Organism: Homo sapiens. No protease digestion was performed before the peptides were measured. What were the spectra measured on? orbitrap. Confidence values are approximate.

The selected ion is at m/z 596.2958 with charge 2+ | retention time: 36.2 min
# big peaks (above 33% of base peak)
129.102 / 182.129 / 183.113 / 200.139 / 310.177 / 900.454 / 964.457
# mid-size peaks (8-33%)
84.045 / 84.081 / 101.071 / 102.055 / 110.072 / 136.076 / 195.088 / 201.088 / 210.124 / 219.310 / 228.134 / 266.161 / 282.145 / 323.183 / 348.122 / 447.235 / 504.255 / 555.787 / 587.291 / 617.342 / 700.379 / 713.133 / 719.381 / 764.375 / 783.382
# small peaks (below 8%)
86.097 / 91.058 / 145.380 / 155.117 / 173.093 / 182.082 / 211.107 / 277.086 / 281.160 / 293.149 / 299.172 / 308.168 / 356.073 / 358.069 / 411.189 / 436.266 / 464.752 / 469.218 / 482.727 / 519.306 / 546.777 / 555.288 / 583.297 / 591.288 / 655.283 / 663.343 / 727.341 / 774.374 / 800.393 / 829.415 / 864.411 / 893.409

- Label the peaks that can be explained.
  a2: 200.139
y8-CH4SO: 900.454
y8: 964.457
y2: 310.177
b2-H2O: 210.124
int AE: 201.088
y4: 504.255
b2: 228.134
imm H: 110.072
imm Y: 136.076
int HK: 266.161
b3-NH3: 282.145
a1: 101.071
y3: 447.235
y5: 617.342
imm E: 102.055
imm K-NH3: 84.081
y6: 764.375
imm E-H2O: 84.045
int GH: 195.088
y6-CH4SO: 700.379
int AEM[Oxidation]: 348.122
int GHK: 323.183
precursor-H2O^2: 587.291
y7: 893.409
b4-NH3: 411.189
y7-CH4SO: 829.415
b3-H2O: 281.160
int LGHK: 436.266
y1: 182.082
b7-H2O: 727.341
int AE-CO: 173.093
int EM[Oxidation]: 277.086
b2-NH3: 211.107
b8-H2O: 864.411
imm L/I: 86.097
y2-NH3: 293.149
y8^2: 482.727
b3: 299.172

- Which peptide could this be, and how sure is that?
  {"QVAEM[Oxidation]LGHKY": "99%"}

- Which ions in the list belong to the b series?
  b2 and b3.